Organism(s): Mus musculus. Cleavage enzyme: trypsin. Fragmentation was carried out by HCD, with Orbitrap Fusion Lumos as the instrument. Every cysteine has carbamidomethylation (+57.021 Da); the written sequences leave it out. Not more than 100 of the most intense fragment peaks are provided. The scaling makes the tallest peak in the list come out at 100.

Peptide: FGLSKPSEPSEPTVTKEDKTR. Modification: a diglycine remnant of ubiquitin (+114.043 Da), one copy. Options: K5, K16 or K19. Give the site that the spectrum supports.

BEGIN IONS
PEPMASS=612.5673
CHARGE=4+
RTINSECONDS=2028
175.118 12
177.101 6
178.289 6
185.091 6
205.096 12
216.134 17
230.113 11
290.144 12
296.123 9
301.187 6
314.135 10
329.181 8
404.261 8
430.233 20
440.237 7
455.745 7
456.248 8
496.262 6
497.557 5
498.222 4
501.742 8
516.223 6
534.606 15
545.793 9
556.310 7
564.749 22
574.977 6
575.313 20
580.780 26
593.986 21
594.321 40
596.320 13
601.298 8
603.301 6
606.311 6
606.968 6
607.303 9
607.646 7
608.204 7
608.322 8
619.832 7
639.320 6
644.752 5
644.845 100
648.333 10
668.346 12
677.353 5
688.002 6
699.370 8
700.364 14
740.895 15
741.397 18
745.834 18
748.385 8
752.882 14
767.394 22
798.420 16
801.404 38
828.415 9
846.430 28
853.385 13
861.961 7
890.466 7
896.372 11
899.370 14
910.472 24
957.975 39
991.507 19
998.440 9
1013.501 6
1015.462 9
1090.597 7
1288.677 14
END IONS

y3 at 404.261 and y5 at 648.333 will fit K16 but will not fit K19. The ions y10^2 at 644.845, y13^2 at 801.404 and y16^2 at 957.975 fit K16 and not K5. The location is K16: FGLSKPSEPSEPTVTK[+114.0429]EDKTR.

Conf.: 98%
Marked peaks:
- y1, 175.118
- a2, 177.101
- internal-PS, 185.091
- b2, 205.096
- internal-SK, 216.134
- internal-PSE-H2O, 296.123
- internal-PSE, 314.135
- y3, 404.261
- y10^3, 430.233
- y7^2, 496.262
- y13^3, 534.606
- y8^2, 545.793
- y9^2, 596.320
- y10^2, 644.845
- y5, 648.333
- b7-H2O, 699.370
- b7-NH3, 700.364
- y19^3, 748.385
- y12^2, 752.882
- y20^3, 767.394
- y13^2, 801.404
- b8-H2O, 828.415
- b8, 846.430
- y6, 890.466
- y16^2, 957.975
- y7, 991.507
- b10-NH3, 1013.501
- y8, 1090.597
- y10, 1288.677